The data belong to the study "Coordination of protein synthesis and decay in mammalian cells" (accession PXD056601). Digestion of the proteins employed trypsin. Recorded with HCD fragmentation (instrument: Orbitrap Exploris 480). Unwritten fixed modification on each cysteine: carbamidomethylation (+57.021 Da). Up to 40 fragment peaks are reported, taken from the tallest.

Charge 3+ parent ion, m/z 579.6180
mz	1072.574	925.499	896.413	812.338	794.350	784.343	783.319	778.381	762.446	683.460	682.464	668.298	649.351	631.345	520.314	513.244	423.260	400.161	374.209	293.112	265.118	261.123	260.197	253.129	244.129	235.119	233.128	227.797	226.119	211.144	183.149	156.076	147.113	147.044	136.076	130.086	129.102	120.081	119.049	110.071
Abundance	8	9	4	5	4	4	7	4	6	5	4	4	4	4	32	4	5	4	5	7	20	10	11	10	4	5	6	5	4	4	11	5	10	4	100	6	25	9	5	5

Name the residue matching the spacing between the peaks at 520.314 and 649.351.
The spacing of 129.037 matches glutamate (E), whose residue mass is 129.043.

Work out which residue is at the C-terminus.
Lysine, i.e. K.

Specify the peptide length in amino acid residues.
13 residues long.

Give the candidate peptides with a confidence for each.
YEEDKFYLEPYLK - 99%

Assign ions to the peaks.
ion	m/z
Imm-F	120.081
y1-H2O	129.102
y1-NH3	130.086
Imm-Y	136.076
y1	147.113
internal PY-CO	233.128
internal DK	244.129
y2	260.197
internal PY	261.123
a2	265.118
b2	293.112
internal PYL	374.209
y3	423.260
y4	520.314
y5-H2O	631.345
y5	649.351
y6	762.446
y12-H2O(2+)	778.381
b6-H2O	794.350
b6	812.338
y7	925.499
y8	1072.574

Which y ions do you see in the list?
y1, y2, y3, y4, y5, y6, y7 and y8.

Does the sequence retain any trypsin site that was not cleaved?
Yes, 1; the enzyme did not cut after K5.